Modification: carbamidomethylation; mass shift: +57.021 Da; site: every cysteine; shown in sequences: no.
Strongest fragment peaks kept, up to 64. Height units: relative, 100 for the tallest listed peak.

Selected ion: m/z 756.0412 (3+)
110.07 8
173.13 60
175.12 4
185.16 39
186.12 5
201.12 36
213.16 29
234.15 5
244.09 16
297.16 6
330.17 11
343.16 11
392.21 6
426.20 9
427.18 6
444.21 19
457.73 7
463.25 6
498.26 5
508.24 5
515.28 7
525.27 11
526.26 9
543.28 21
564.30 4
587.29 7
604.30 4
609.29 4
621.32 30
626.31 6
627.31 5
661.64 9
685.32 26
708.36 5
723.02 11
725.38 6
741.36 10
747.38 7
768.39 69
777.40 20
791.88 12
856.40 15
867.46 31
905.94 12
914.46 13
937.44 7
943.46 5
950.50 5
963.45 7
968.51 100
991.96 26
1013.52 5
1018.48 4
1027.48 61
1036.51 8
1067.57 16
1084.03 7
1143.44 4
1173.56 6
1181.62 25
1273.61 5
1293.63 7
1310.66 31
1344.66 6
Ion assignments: 110.07 [immonium H]; 175.12 [y1]; 185.16 [a2]; 213.16 [b2]; 244.09 [int AGD]; 330.17 [int VET]; 343.16 [int AGDV]; 457.73 [y8^2]; 661.64 [y18^3]; 685.32 [y19^3]; 723.02 [y20^3]; 741.36 [y13^2]; 777.40 [y7]; 791.88 [y14^2]; 856.40 [y15^2]; 905.94 [y16^2]; 914.46 [y8]; 963.45 [y17^2]; 991.96 [y18^2]; 1013.52 [y9]; 1018.48 [y19-18^2]; 1027.48 [y19^2]; 1084.03 [y20^2]; 1273.61 [y11]; 1344.66 [y12]
Putative peptide: VLAGDVETHAEMVHGAFQAQR (confidence 0.99)
Modified residues: none; Calculated monoisotopic mass: 2265.0960 Da; Mass error: +2.5 ppm; Backbone bonds with an ion: 14 of 20; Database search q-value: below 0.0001; Organism: Mus musculus; Order not fixed by the main ion series: E11-M12, G15-Q20

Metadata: The material is from Mus musculus. Experimental condition: material: primary myoblasts; genotype: floxed control (Tnf flox); time: 2 days differentiation; extract: cytoplasmic protein fraction. The proteins had been digested by trypsin. The fragmentation method was HCD, and the measurements were made on Orbitrap Exploris 480.